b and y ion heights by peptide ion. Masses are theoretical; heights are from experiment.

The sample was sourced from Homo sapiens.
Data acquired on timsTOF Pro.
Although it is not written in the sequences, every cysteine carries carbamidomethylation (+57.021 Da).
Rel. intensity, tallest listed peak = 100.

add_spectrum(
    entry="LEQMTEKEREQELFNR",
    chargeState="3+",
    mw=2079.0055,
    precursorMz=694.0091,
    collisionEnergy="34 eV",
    ions=[
    (289.16,72,"y(2)"),
    (371.19,38,"b(3)"),
    (573.28,100,"b(9)(2+)"),
    (603.28,47,"b(5)"),
    (701.84,72,"b(11)(2+)"),
    (739.37,64,"y(11)(2+)"),
    (789.90,58,"y(12)(2+)"),
    (855.42,59,"y(13)(2+)"),
    (919.45,59,"y(14)(2+)"),
    (935.46,58,"y(7)"),
    (983.97,86,"y(15)(2+)")
]
)

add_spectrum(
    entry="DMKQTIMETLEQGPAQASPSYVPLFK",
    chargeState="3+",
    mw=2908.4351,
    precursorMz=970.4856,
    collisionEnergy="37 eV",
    ions=[
    (375.17,67,"b(3)"),
    (504.32,34,"y(4)"),
    (596.29,64,"b(10)(2+)"),
    (603.39,52,"y(5)"),
    (702.88,48,"y(13)(2+)"),
    (717.36,39,"b(6)"),
    (731.39,43,"y(14)(2+)"),
    (795.42,55,"y(15)(2+)"),
    (837.40,71,"b(15)(2+)"),
    (848.40,31,"b(7)"),
    (859.94,46,"y(16)(2+)"),
    (901.43,59,"b(16)(2+)"),
    (916.48,63,"y(17)(2+)"),
    (950.53,63,"y(8)"),
    (977.44,66,"b(8)"),
    (980.46,100,"b(18)(2+)"),
    (1031.53,45,"y(19)(2+)"),
    (1037.57,33,"y(9)"),
    (1078.49,71,"b(9)"),
    (1097.05,45,"y(20)(2+)"),
    (1108.60,65,"y(10)"),
    (1153.59,56,"y(21)(2+)"),
    (1203.57,50,"b(22)(2+)"),
    (1204.11,63,"y(22)(2+)"),
    (1236.66,30,"y(11)"),
    (1382.17,55,"b(25)(2+)"),
    (1404.75,27,"y(13)"),
    (1448.68,35,"b(12)"),
    (1461.77,53,"y(14)"),
    (1505.70,67,"b(13)")
]
)

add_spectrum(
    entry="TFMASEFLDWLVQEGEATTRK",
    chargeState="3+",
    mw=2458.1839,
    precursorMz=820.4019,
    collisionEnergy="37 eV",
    ions=[
    (303.21,33,"y(2)"),
    (380.16,28,"b(3)"),
    (446.23,37,"y(8)(2+)"),
    (451.20,34,"b(4)"),
    (538.23,24,"b(5)"),
    (559.79,46,"y(10)(2+)"),
    (705.39,18,"y(6)"),
    (709.38,22,"y(12)(2+)"),
    (762.41,20,"y(7)"),
    (766.89,37,"y(13)(2+)"),
    (814.34,17,"b(7)"),
    (823.43,40,"y(14)(2+)"),
    (891.45,55,"y(8)"),
    (896.97,11,"y(15)(2+)"),
    (961.49,33,"y(16)(2+)"),
    (1005.00,40,"y(17)(2+)"),
    (1040.52,33,"y(18)(2+)"),
    (1106.04,100,"y(19)(2+)"),
    (1118.58,20,"y(10)")
]
)

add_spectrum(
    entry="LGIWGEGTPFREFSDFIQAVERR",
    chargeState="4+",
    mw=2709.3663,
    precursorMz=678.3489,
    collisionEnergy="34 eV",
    ions=[
    (379.72,98,"y(6)(2+)"),
    (436.26,100,"y(7)(2+)"),
    (509.79,97,"y(8)(2+)"),
    (630.37,50,"y(5)"),
    (758.43,46,"y(6)"),
    (871.51,60,"y(7)")
]
)

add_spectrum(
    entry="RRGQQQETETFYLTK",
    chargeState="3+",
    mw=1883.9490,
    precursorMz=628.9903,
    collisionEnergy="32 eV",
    ions=[
    (248.16,33,"y(2)"),
    (361.24,47,"y(3)"),
    (492.75,100,"b(8)(2+)"),
    (557.27,37,"b(9)(2+)"),
    (607.80,61,"b(10)(2+)"),
    (671.38,31,"y(5)"),
    (681.33,76,"b(11)(2+)"),
    (762.86,32,"b(12)(2+)"),
    (819.41,80,"b(13)(2+)"),
    (869.93,25,"b(14)(2+)"),
    (883.45,27,"b(7)")
]
)